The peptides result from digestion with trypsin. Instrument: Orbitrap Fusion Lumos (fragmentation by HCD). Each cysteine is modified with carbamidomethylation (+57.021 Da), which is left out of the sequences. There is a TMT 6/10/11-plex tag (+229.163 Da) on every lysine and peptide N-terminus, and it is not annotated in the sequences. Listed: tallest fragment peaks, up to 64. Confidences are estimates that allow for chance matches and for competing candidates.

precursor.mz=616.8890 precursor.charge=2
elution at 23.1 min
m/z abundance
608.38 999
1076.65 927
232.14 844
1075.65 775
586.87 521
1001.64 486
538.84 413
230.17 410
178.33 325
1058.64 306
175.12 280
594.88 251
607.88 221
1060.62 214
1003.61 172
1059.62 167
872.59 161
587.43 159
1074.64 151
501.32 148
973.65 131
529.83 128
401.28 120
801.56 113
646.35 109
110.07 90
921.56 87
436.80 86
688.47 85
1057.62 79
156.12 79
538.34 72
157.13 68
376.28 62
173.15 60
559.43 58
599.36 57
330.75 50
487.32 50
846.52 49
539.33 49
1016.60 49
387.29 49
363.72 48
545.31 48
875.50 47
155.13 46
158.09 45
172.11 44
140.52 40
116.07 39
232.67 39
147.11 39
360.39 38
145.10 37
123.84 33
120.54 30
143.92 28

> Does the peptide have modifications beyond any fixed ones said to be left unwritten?
No.

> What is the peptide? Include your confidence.
KTIAEGR - 0.98

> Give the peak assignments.
158.09: y1-NH3 | 175.12: y1 | 230.17: tag ion | 232.14: y2 | 436.80: b4²⁺ | 501.32: b5²⁺ | 529.83: b6²⁺ | 545.31: y5 | 559.43: a1 | 587.43: b1 | 607.88: prec-H2O²⁺ | 608.38: prec-NH3²⁺ | 646.35: y6 | 688.47: b2 | 801.56: b3 | 872.59: b4 | 973.65: a5 | 1001.64: b5